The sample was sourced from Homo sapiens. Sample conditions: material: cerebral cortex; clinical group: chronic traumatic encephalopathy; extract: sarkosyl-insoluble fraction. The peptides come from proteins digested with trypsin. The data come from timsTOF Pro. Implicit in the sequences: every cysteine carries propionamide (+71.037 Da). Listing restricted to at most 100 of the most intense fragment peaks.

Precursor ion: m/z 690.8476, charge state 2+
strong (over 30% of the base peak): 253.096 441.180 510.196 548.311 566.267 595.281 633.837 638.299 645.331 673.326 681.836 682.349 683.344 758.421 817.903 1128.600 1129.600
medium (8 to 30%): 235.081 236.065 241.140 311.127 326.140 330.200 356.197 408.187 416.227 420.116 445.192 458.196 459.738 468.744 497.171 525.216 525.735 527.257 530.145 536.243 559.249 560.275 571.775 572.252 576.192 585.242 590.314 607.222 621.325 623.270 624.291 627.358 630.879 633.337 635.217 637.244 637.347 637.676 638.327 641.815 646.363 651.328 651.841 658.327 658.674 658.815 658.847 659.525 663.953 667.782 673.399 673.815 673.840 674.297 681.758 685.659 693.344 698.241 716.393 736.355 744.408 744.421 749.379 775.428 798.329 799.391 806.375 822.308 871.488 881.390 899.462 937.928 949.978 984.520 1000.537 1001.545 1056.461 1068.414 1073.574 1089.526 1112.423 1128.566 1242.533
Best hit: DHGAEIITQSPGR
Match confidence: high, 99%
Molecular formula: C57H93N19O21; Mass error: +0.9 ppm; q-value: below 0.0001; Protein: Microtubule-associated protein 2 (MAP2, P11137); Location: 1773-1785; Species: Homo sapiens; Residues the ladder does not order: G3-A4, T8-Q9, S10-R13
Labelled peaks:
b(2)-H2O 235.081
b(2) 253.096
y(4) 416.227
b(5) 510.196
y(5)-NH3 527.257
b(11)-H2O²⁺ 566.267
b(12)-NH3²⁺ 595.281
b(6) 623.270
y(12)²⁺ 633.337
y(6) 645.331
precursor-H2O²⁺ 681.836
b(7) 736.355
y(7) 758.421
y(8) 871.488
y(9) 1000.537
y(9) isotope 1001.545
y(11) 1128.600